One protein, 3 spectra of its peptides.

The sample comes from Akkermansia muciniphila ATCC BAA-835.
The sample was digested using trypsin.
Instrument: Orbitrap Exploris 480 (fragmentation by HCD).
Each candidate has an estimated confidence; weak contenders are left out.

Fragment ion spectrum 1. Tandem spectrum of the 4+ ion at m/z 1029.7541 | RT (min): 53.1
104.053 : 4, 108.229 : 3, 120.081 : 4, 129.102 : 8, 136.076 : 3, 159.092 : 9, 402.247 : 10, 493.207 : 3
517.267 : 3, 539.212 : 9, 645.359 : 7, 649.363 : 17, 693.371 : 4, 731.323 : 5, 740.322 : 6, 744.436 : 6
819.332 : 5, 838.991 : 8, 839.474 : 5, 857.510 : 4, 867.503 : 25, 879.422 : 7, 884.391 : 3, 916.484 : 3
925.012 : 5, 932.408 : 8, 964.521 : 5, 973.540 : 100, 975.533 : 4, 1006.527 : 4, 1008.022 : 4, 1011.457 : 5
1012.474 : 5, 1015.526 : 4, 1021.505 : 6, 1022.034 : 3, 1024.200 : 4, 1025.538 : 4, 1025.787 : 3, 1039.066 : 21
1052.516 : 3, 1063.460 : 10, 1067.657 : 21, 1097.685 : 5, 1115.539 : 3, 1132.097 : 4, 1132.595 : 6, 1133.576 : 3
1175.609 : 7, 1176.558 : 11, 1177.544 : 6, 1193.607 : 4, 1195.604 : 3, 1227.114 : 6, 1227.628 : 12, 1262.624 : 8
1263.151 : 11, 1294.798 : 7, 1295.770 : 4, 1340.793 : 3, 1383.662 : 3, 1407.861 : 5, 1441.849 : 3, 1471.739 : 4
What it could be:
- NKDSDQMLMITDSLACSWMPDGPGDLGGLPIIVKDGVAR [confident, 99%]
Identified fragments: M immonium = 104.053, W immonium = 159.092, y4 = 402.247, y5 = 517.267, int. PDGPGD = 539.212, y6 = 645.359, y20+++ = 649.363, b13-H2O++ = 731.323, b13++ = 740.322, y7 = 744.436, b7 = 819.332, y17++ = 838.991, y8 = 857.510, y18++ = 867.503, y19-NH3++ = 916.484, y19++ = 925.012, b8 = 932.408, y20-H2O++ = 964.521, y20++ = 973.540, b18-H2O++ = 1011.457, y21++ = 1039.066, b9 = 1063.460, y10 = 1067.657, y22++ = 1132.097, y22++ M+1 = 1132.595, y23++ = 1175.609, b10 = 1176.558, y24++ = 1227.114, y25++ = 1262.624, y13 = 1294.798, y14 = 1407.861

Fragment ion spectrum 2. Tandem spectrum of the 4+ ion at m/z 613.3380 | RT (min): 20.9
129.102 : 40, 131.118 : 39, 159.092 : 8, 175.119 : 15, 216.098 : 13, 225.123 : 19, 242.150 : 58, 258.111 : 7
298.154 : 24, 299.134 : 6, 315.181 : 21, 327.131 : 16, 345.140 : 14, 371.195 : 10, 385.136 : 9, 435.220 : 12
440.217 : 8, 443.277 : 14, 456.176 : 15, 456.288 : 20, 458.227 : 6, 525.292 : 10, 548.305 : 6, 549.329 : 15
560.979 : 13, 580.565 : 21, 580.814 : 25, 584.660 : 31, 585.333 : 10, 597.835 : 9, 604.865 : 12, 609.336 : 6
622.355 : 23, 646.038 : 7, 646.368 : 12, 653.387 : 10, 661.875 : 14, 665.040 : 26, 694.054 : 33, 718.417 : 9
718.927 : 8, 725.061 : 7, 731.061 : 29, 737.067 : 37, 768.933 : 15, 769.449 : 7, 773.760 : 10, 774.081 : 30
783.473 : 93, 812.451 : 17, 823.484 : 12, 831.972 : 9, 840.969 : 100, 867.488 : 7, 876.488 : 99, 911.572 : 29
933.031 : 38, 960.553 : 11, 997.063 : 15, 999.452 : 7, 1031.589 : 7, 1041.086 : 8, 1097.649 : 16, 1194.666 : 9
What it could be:
- LQESGALAGSTLKYAHGLKNVHR [confident, 99%]
Identified fragments: y1 = 175.119, int. SGA = 216.098, b2-NH3 = 225.123, b2 = 242.150, int. QE = 258.111, int. QES-H2O = 327.131, int. QES = 345.140, b3 = 371.195, b4-H2O = 440.217, b4 = 458.227, y4 = 525.292, y15+++ = 560.979, y16+++ = 584.660, y10++ = 597.835, y17+++ = 622.355, y18+++ = 646.038, y18+++ M+1 = 646.368, y5 = 653.387, y11++ = 661.875, y19+++ = 665.040, y20+++ = 694.054, y12++ = 718.417, y21+++ = 737.067, y13++ = 768.933, y14++ = 812.451, y7 = 823.484, y15-H2O++ = 831.972, y15++ = 840.969, y16-H2O++ = 867.488, y16++ = 876.488, y17++ = 933.031, y8 = 960.553, y19++ = 997.063, y9 = 1031.589, y10 = 1194.666
Likely co-fragmented peptide: KWKPELGVIR (2+), giving b2 = 315.181, b3 = 443.277, y7 = 783.473, y8 = 911.572, y9 = 1097.649

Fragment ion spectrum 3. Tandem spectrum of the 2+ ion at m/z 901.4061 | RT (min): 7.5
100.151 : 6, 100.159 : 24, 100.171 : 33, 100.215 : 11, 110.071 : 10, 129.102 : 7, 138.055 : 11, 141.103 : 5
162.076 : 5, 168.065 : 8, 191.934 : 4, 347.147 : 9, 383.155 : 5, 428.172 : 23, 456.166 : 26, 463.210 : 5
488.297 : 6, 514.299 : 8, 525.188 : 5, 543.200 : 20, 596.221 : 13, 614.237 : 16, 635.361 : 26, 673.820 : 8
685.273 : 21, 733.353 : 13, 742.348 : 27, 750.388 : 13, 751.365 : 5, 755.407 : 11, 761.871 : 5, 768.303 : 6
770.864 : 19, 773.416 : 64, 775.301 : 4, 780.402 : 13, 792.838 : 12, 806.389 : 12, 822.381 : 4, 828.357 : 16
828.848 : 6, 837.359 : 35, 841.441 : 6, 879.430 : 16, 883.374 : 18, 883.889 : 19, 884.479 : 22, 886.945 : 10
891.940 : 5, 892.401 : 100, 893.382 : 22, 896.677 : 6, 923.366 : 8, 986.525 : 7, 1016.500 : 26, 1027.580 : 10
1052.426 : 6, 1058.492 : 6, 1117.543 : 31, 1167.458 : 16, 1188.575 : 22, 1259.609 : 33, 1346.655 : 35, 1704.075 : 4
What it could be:
- CSAGHSAATHEDFNRAK [confident, 99%]
Identified fragments: H immonium = 110.071, y1-H2O = 129.102, a5 = 428.172, b5 = 456.166, y4 = 488.297, b6-H2O = 525.188, b6 = 543.200, b7-H2O = 596.221, b7 = 614.237, y5 = 635.361, y12++ = 673.820, b8 = 685.273, y6-NH3 = 733.353, y13++ = 742.348, y6 = 750.388, y14-H2O++ = 761.871, b9-H2O = 768.303, y14++ = 770.864, b15++ = 792.838, y15++ = 806.389, b16++ = 828.357, y7 = 879.430, parent-H2O++ = 892.401, b10 = 923.366, y8 = 1016.500, b11 = 1052.426, y9 = 1117.543, b12 = 1167.458, y10 = 1188.575, y11 = 1259.609, y12 = 1346.655

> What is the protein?
N-acetylglucosamine-6-phosphate deacetylase (Amuc_0948, B2UQP5).

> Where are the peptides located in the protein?
CSAGHSAATHEDFNRAK (190-206), NKDSDQMLMITDSLACSWMPDGPGDLGGLPIIVKDGVAR (262-300), LQESGALAGSTLKYAHGLKNVHR (301-323).

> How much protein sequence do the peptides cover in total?
Residues covered: 79; residues in the protein: 382; coverage: 21%.